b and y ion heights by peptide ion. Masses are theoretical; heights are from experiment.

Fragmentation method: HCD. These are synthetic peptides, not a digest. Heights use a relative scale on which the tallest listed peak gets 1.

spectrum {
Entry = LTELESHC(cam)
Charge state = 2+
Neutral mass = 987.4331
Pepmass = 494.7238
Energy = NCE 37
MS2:
179.048,0.21 = y1
215.139,0.35 = b2
316.107,1.00 = y2
323.137,0.03 = y5²⁺
344.182,0.06 = b3
403.139,0.72 = y3
532.182,0.32 = y4
645.266,0.43 = y5
774.309,0.29 = y6
875.356,0.27 = y7
}

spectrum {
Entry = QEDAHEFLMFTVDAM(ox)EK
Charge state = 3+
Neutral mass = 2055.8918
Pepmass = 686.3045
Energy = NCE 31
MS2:
147.113,0.20 = y1
258.108,0.12 = b2
276.155,0.08 = y2
354.665,0.07 = y6²⁺
355.641,0.12 = b6²⁺
423.191,0.12 = y3
429.175,0.23 = b7²⁺
485.717,0.13 = b8²⁺
494.228,0.45 = y4
609.255,0.79 = y5
708.323,0.67 = y6
710.274,0.16 = b6
809.371,1.00 = y7
857.342,0.26 = b7
956.439,0.63 = y8
970.427,0.54 = b8
1087.480,0.26 = y9
1101.467,0.29 = b9
1200.564,0.06 = y10
1248.535,0.07 = b10
}

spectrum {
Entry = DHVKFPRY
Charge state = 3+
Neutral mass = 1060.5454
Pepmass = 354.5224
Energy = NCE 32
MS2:
182.081,0.04 = y1
218.121,0.09 = y3²⁺
240.632,0.01 = b4²⁺
253.093,0.70 = b2
291.655,0.06 = y4²⁺
314.166,0.03 = b5²⁺
338.182,0.08 = y2
352.162,0.25 = b3
355.703,0.02 = y5²⁺
405.237,0.01 = y6²⁺
435.235,1.00 = y3
440.743,0.01 = b7²⁺
473.767,0.01 = y7²⁺
480.257,0.02 = b4
582.303,0.20 = y4
627.325,0.01 = b5
710.398,0.04 = y5
809.467,0.01 = y6
}

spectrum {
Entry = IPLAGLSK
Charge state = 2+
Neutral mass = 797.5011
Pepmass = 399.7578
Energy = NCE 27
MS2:
147.113,0.02 = y1
211.144,0.09 = b2
234.145,0.03 = y2
294.689,0.01 = y6²⁺
324.228,0.01 = b3
343.216,1.00 = y7²⁺
347.229,0.01 = y3
395.265,0.01 = b4
404.250,0.05 = y4
452.287,0.03 = b5
475.287,0.21 = y5
565.371,0.01 = b6
588.372,0.23 = y6
685.424,0.34 = y7
}

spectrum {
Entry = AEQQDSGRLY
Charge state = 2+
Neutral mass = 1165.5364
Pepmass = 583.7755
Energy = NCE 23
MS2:
182.081,0.29 = y1
201.087,0.73 = b2
295.165,0.23 = y2
298.164,0.01 = y5²⁺
329.146,0.50 = b3
355.677,0.01 = y6²⁺
419.706,0.04 = y7²⁺
436.696,0.28 = b8²⁺
451.266,0.06 = y3
457.204,0.16 = b4
483.736,1.00 = y8²⁺
493.239,0.25 = b9²⁺
508.288,0.24 = y4
548.257,0.08 = y9²⁺
572.231,0.08 = b5
595.320,0.30 = y5
659.263,0.02 = b6
710.347,0.42 = y6
716.285,0.01 = b7
838.405,0.39 = y7
872.386,0.09 = b8
966.464,0.21 = y8
985.470,0.06 = b9
1095.506,0.01 = y9
}

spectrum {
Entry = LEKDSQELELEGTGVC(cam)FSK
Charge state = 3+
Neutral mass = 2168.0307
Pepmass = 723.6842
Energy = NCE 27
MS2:
147.113,0.07 = y1
234.145,0.12 = y2
243.134,0.39 = b2
371.229,0.02 = b3
381.213,0.11 = y3
399.694,0.04 = y7²⁺
415.698,0.13 = b7²⁺
428.205,0.02 = y8²⁺
472.240,0.16 = b8²⁺
486.256,0.04 = b4
492.726,0.02 = y9²⁺
536.761,0.34 = b9²⁺
541.244,0.29 = y4
549.268,0.08 = y10²⁺
593.304,0.13 = b10²⁺
640.312,0.10 = y5
657.825,0.08 = b11²⁺
686.336,0.04 = b12²⁺
697.334,0.44 = y6
701.346,0.13 = b6
765.370,0.02 = b14²⁺
798.381,0.19 = y7
830.389,0.39 = b7
855.403,1.00 = y8
943.473,0.23 = b8
963.959,0.06 = y17²⁺
968.454,0.03 = b17²⁺
984.445,0.47 = y9
1028.481,0.02 = y18²⁺
1072.516,0.46 = b9
1097.530,0.19 = y10
1185.600,0.10 = b10
1226.572,0.08 = y11
1314.642,0.03 = b11
}

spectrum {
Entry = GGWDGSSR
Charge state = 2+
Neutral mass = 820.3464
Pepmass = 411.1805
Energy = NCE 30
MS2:
115.050,0.05 = b2
175.119,0.16 = y1
262.151,0.03 = y2
301.130,0.08 = b3
349.183,0.07 = y3
354.159,0.01 = y6²⁺
406.204,0.71 = y4
521.231,1.00 = y5
707.311,0.10 = y6
}

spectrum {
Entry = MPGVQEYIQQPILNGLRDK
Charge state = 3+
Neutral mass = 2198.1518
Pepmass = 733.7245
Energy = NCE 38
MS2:
147.113,0.16 = y1
229.101,0.04 = b2
262.140,0.03 = y2
286.122,0.09 = b3
385.190,0.03 = b4
513.249,0.07 = b5
513.309,0.07 = y9²⁺
588.346,0.32 = y5
642.292,0.27 = b6
702.389,0.46 = y6
805.355,0.49 = b7
815.473,0.57 = y7
918.439,0.24 = b8
928.557,0.11 = y8
1025.610,1.00 = y9
1046.498,0.09 = b9
1153.669,0.09 = y10
1174.556,0.04 = b10
1281.727,0.03 = y11
}

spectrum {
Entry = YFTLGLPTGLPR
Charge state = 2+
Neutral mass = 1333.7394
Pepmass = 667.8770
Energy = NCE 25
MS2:
175.119,0.01 = y1
272.172,0.08 = y2
311.139,0.22 = b2
320.692,0.02 = y6²⁺
377.235,0.01 = y7²⁺
405.745,0.01 = y8²⁺
412.187,0.22 = b3
442.277,0.02 = y4
462.287,0.01 = y9²⁺
512.811,0.05 = y10²⁺
525.271,0.02 = b4
543.325,0.02 = y5
582.292,0.06 = b5
586.345,0.01 = y11²⁺
640.378,1.00 = y6
695.376,0.08 = b6
753.462,0.12 = y7
810.483,0.52 = y8
893.477,0.01 = b8
923.567,0.16 = y9
950.498,0.01 = b9
1024.615,0.27 = y10
1063.582,0.01 = b10
1171.683,0.01 = y11
}

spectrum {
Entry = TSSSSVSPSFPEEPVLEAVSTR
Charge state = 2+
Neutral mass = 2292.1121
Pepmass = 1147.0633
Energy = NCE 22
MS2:
175.119,0.05 = y1
276.167,0.04 = y2
363.151,0.03 = b4
363.199,0.24 = y3
450.183,0.05 = b5
462.267,0.07 = y4
533.304,0.14 = y5
549.251,0.15 = b6
636.284,0.28 = b7
662.347,0.07 = y6
663.849,0.01 = y12²⁺
733.336,0.02 = b8
737.383,0.02 = y13²⁺
775.431,0.06 = y7
820.368,0.07 = b9
829.425,0.23 = y15²⁺
872.941,0.38 = y16²⁺
922.475,0.05 = y17²⁺
965.991,0.03 = y18²⁺
967.437,0.32 = b10
971.552,0.24 = y9
1009.507,0.03 = y19²⁺
1053.023,0.05 = y20²⁺
1096.540,0.02 = y21²⁺
1100.595,0.06 = y10
1193.532,0.02 = b12
1229.637,0.02 = y11
1322.575,0.10 = b13
1326.690,1.00 = y12
1473.758,0.09 = y13
1518.696,0.02 = b15
1560.790,0.04 = y14
1631.780,0.02 = b16
1657.843,0.53 = y15
1744.875,0.24 = y16
1930.928,0.02 = b19
1930.976,0.02 = y18
}

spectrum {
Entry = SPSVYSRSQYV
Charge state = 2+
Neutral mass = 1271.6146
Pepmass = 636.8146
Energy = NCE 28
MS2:
118.086,0.04 = y1
185.092,0.39 = b2
272.124,0.21 = b3
281.150,0.20 = y2
371.193,0.09 = b4
451.722,0.01 = y7²⁺
496.240,0.02 = y4
496.743,0.09 = b9²⁺
534.256,0.04 = b5
578.275,0.05 = b10²⁺
593.299,0.23 = y10²⁺
621.288,0.01 = b6
652.341,0.07 = y5
739.373,0.35 = y6
777.389,0.05 = b7
864.421,0.03 = b8
902.437,1.00 = y7
992.480,0.21 = b9
1001.505,0.24 = y8
1088.537,0.48 = y9
1155.543,0.04 = b10
}

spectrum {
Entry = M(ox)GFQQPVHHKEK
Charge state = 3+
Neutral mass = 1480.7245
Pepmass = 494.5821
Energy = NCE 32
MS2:
147.113,0.33 = y1
205.064,0.32 = b2
339.688,0.26 = y5²⁺
352.133,0.28 = b3
404.250,0.25 = y3
437.748,0.75 = y7²⁺
480.191,0.05 = b4
501.778,0.10 = y8²⁺
541.309,0.64 = y4
565.807,0.13 = y9²⁺
608.250,0.13 = b5
639.341,0.22 = y10²⁺
667.852,0.55 = y11²⁺
678.368,0.75 = y5
705.302,0.03 = b6
777.437,0.11 = y6
804.371,0.04 = b7
874.489,1.00 = y7
1002.548,0.05 = y8
}